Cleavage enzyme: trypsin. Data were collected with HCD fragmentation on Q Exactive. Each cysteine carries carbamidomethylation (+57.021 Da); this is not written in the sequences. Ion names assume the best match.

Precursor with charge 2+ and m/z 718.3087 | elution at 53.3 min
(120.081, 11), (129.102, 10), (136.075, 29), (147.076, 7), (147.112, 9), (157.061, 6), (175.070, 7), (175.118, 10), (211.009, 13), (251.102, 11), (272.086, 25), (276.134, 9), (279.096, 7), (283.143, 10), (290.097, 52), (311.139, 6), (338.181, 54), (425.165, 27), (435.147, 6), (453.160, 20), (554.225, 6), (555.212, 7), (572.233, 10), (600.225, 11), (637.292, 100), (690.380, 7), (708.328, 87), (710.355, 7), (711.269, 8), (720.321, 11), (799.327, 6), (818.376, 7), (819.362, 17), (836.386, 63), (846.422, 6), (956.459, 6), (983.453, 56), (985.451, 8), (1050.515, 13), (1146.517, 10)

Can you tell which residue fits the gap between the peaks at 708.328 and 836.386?
For a gap of 128.058, the match is glutamine (Q), with residue mass 128.059.

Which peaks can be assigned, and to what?
* 120.08 = F immonium
* 136.08 = Y immonium
* 147.08 = a2
* 157.06 = b2-H2O
* 175.07 = b2
* 175.12 = y1
* 251.10 = internal DY-CO
* 272.09 = b3-H2O
* 276.13 = internal FQ
* 279.10 = internal DY
* 283.14 = internal YF-CO
* 290.10 = b3
* 311.14 = internal YF
* 338.18 = y2
* 425.17 = a4
* 435.15 = b4-H2O
* 453.16 = b4
* 554.23 = internal DYFQ
* 572.23 = a5
* 600.23 = b5
* 637.29 = y5
* 708.33 = y6
* 799.33 = b7
* 818.38 = y7-H2O
* 819.36 = y7-NH3
* 836.39 = y7
* 983.45 = y8
* 1146.52 = y9

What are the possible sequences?
SSDYFQAPSDYR (prob. 99%)

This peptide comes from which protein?
Galectin-3-binding protein (LGALS3BP, Q08380), residues 443 to 454.

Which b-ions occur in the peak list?
b2, b3, b4, b5 and b7.

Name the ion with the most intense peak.
That peak, m/z 637.292, is y5: the last 5 residues (PSDYR), charge 1+.

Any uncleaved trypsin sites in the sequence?
No missed sites.